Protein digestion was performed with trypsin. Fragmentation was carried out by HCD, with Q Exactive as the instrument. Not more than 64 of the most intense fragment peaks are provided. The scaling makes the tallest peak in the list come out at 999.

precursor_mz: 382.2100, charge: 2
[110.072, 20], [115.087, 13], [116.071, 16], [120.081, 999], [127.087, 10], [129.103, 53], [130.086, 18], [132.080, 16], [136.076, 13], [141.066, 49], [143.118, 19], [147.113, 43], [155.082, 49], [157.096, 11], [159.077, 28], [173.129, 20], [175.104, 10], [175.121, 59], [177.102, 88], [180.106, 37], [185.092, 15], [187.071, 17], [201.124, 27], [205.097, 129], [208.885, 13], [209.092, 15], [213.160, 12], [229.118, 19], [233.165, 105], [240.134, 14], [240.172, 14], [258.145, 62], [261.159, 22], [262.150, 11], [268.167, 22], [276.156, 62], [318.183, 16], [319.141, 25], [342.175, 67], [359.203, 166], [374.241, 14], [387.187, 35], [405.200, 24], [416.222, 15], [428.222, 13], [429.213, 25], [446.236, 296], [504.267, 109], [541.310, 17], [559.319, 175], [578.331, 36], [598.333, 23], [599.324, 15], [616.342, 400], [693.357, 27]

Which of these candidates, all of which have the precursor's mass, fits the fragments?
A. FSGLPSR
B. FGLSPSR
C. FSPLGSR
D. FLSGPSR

Answer: B
Looking at matched b and y ions, we get 4 for A, 8 for B, 3 for C and 6 for D.

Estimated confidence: 99%
Fragment annotation:
120.081 → immonium F
157.096 → internal SP-CO
173.129 → internal LS-CO
175.121 → y1
177.102 → a2
185.092 → internal SP
201.124 → internal LS
205.097 → b2
240.134 → internal GLS-H2O
258.145 → internal GLS
262.150 → y2
318.183 → b3
342.175 → y3-NH3
359.203 → y3
428.222 → y4-H2O
429.213 → y4-NH3
446.236 → y4
541.310 → y5-H2O
559.319 → y5
598.333 → y6-H2O
616.342 → y6